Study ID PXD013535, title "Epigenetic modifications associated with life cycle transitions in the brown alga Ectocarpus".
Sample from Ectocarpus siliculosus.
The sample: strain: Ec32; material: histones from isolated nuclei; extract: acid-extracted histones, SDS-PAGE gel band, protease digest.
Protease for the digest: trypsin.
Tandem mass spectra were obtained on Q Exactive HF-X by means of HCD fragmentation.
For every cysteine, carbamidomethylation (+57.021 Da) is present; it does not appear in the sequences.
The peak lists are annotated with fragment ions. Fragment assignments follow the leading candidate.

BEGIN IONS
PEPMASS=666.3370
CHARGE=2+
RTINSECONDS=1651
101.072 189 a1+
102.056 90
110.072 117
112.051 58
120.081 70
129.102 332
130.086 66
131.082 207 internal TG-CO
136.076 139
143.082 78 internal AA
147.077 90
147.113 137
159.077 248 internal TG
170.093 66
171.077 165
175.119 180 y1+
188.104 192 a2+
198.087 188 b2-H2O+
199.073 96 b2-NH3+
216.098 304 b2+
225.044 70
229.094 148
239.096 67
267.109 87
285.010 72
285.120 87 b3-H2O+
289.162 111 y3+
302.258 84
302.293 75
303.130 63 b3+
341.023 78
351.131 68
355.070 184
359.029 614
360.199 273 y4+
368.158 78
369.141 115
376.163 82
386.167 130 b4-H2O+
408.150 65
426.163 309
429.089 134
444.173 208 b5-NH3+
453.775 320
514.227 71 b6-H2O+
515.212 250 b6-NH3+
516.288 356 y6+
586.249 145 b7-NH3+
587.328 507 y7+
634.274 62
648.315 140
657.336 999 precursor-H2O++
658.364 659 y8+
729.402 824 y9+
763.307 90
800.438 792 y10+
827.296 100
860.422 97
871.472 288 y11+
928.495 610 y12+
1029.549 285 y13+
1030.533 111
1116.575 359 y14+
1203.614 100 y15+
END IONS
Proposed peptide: QSSTGAAAAAGVAGGR - 99%
Mods: none | Molecular formula: C52H90N20O21 | Calculated monoisotopic mass: 1330.6589 Da | Precursor error: +0.4 ppm | Share of listed intensity explained: 66% | Cleavages seen: 13 of 15 | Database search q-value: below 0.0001 | Protein: RING-type domain-containing protein (Esi_0126_0010, D8LDS6) | Residues: 327-342 | Organism: Ectocarpus siliculosus | Order taken from the database: G11-V12